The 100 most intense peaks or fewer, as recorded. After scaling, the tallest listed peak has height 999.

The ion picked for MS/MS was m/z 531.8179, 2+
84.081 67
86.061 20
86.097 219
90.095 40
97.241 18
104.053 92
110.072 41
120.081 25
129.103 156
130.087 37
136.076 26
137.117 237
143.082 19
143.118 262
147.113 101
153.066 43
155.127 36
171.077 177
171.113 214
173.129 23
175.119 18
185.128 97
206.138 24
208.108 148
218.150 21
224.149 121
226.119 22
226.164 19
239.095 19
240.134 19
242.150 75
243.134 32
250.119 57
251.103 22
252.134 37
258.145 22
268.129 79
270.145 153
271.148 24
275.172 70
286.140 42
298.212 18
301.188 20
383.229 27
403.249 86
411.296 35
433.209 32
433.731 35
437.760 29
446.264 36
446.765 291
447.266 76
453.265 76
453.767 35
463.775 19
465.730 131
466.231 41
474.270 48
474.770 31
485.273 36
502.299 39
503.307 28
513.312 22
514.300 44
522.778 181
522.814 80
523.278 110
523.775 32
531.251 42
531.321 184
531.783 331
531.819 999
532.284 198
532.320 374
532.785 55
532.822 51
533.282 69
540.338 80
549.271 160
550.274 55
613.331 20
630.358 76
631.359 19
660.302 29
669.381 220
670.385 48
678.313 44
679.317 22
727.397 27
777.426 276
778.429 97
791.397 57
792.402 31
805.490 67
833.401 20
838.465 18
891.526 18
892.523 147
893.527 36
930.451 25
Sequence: GLSK[Label:13C(6)15N(2)]EEILR[Label:13C(6)15N(4)] (prob. 99%)
Modified residues: a heavy SILAC label on K4 and a heavy SILAC label on R9; Chemical formula: C33[13C]12H81N7[15N]6O15; Monoisotopic mass: 1061.6200 Da; Share of listed intensity explained: 41%; Backbone bonds with an ion: 7 of 8; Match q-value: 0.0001; Organism: Drosophila melanogaster
Peak identities: 86.097 immonium L/I; 143.118 a2; 171.113 b2; 185.128 y1; 240.134 b3-H2O; 258.145 b3; 298.212 y2; 403.249 y6²⁺; 411.296 y3; 437.760 y7-H2O²⁺; 446.765 y7²⁺; 447.266 y7²⁺ M+1; 522.814 parent-H2O²⁺; 531.819 parent²⁺; 532.320 parent²⁺ M+1; 532.822 parent²⁺ M+2; 540.338 y4; 669.381 y5; 670.385 y5 M+1; 805.490 y6; 892.523 y7; 893.527 y7 M+1

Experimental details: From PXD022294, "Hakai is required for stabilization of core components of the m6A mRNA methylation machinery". Organism: Drosophila melanogaster. The sample: strain: S2R+; material: cells; silac mix: Hakai knockdown (heavy) vs lacZ control knockdown (light), forward. Digestion enzyme: trypsin. Instrument used: Q Exactive Plus. Fragmentation used: HCD.